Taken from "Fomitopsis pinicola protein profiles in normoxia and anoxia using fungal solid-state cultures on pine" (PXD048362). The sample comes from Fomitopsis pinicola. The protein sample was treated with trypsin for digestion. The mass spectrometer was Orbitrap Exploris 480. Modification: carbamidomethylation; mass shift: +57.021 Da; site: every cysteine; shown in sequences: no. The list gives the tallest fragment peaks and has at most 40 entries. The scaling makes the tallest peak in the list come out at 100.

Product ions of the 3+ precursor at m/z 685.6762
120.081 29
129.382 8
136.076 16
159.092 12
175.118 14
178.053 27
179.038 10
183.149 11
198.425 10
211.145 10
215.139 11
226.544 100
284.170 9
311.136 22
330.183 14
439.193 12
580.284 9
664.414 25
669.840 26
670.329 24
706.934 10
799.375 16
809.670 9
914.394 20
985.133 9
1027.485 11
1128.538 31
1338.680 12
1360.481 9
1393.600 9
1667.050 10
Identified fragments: y1 at 175.118, y6 at 670.329, y7 at 799.375, y8 at 914.394, y9 at 1027.485, y10 at 1128.538, y12 at 1338.680, y12^2 at 669.840, b3-H2O at 311.136, b4-H2O at 439.193, F immonium at 120.081
Suggested sequence: EAQQIFPITLDESGHVDR
Match confidence: 90%
Other candidates: -
Theoretical neutral mass: 2054.0069 Da
Precursor mass error: -0.1 ppm
Share of listed intensity explained: 40%
Bond coverage: 7 of 17
Neutral mass: 2054.007 Da
Residues whose order the peaks leave open: E1-F6, P7-I8, S13-D17